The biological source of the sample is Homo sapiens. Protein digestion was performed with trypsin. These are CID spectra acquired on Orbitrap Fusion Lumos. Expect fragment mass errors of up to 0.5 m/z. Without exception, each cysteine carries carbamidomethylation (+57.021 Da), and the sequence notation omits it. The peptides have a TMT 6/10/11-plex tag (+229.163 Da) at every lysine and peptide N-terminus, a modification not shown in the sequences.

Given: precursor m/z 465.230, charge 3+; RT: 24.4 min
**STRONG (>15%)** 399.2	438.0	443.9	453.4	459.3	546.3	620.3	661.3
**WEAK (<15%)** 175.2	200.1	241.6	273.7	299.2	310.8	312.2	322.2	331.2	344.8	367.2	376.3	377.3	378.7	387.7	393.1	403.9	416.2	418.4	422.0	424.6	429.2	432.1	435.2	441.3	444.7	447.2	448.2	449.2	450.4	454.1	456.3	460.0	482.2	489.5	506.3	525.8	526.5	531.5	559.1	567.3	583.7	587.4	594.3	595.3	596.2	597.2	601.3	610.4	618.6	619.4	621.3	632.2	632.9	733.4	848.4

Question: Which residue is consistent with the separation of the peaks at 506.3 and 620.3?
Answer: The spacing comes out at 114.0. That corresponds to asparagine (N), residue mass 114.0.

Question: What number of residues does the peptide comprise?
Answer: 9 residues.

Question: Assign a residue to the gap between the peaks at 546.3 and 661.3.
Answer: For a gap of 115.0, the match is aspartate (D), with residue mass 115.0.

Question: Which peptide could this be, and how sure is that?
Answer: {"FENLDM(ox)SHR": "99%"}

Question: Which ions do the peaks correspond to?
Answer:
175.2 y1
273.7 y4(2+)
312.2 y2
331.2 y5(2+)
367.2 b4(2+)
377.3 b1
387.7 y6(2+)
399.2 y3
459.3 p-18(3+)
506.3 b2
546.3 y4
610.4 b8(2+)
620.3 b3
621.3 b3 iso1
661.3 y5
733.4 b4
848.4 b5

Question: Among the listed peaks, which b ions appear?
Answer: b1, b2, b3, b4, b5 and b8.